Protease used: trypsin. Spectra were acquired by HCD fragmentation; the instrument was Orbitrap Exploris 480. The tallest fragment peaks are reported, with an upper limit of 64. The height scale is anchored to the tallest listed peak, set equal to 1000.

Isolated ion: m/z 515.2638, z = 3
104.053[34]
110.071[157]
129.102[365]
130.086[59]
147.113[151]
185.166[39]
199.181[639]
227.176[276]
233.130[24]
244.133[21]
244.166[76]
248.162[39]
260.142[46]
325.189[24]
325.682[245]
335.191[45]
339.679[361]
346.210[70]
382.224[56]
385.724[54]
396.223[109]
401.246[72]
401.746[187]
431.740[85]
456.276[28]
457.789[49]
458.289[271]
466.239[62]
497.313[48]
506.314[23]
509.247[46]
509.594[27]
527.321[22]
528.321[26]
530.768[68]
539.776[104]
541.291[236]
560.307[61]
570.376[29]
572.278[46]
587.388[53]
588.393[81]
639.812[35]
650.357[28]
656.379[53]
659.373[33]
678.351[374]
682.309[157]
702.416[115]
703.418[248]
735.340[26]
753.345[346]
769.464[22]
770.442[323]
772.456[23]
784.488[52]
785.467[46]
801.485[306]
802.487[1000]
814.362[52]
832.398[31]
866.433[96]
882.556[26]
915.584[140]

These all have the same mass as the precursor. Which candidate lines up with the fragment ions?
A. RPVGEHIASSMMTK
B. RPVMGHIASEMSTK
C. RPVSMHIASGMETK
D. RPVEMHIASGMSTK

Candidate B. b and y ions matched in the spectrum: 2 for A, 13 for B, 2 for C and 5 for D.

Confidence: confident, 99%
Explained peaks: b6 = 678.351 | y1-18 = 129.102 | b6^2+ = 339.679 | y7 = 753.345 | b5 = 541.291 | imm. H = 110.071 | y6 = 682.309 | y1 = 147.113 | b7^2+ = 396.223 | b10^2+ = 539.776 | y8 = 866.433 | b8^2+ = 431.740 | y4 = 466.239 | y1-17 = 130.086 | y3 = 335.191 | y2 = 248.162 | b12-18^2+ = 639.812 | imm. M = 104.053 | a6 = 650.357 | precursor-17^3+ = 509.594 | y7-18 = 735.340
Likely also present: IIVDKIAQK, charge 2, m/z 514.33; its peaks: b2 = 227.176 | y3 = 346.210 | y5 = 587.388 | y6 = 702.416 | y7 = 801.485